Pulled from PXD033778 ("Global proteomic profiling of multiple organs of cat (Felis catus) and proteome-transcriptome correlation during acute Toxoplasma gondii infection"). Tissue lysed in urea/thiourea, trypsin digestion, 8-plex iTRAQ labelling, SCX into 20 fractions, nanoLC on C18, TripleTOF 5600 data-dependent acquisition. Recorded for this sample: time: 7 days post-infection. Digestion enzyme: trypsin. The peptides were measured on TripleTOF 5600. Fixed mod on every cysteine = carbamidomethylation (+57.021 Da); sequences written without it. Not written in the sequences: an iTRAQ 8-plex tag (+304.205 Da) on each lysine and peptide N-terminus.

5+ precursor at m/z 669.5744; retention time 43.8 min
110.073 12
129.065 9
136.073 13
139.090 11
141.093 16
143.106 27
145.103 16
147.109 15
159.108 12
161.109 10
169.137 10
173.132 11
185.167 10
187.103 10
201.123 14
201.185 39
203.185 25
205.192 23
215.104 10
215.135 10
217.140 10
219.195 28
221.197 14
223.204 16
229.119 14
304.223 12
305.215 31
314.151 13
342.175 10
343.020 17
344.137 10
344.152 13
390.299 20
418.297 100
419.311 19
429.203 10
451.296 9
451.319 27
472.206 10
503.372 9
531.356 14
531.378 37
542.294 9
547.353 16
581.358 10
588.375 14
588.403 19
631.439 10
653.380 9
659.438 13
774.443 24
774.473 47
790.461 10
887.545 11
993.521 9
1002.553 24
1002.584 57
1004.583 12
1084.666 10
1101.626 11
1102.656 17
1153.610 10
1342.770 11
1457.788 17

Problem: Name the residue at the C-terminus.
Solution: Lysine, K.

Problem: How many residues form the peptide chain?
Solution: The peptide is 22 residues long.

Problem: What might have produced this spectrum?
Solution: ILGADLDVIMSLNNLDEESNKK [very high, 99%]

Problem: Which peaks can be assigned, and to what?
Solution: [(342.175, "int. LNN"), (390.299, "a1+"), (418.297, "b1+"), (451.319, "y1+"), (472.206, "int. NLDE"), (531.378, "b2+"), (588.403, "b3+"), (631.439, "a4+"), (659.438, "b4+"), (774.473, "b5+"), (887.545, "b6+"), (1002.584, "b7+"), (1101.626, "b8+"), (1342.770, "y6+"), (1457.788, "y7+")]

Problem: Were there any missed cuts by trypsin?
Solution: Uncut after K21; total 1.

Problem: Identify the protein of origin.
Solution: NADPH--cytochrome P450 reductase (POR, A0ABI7WFJ3), residues 459 to 480.

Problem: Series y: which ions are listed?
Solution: y1, y6 and y7.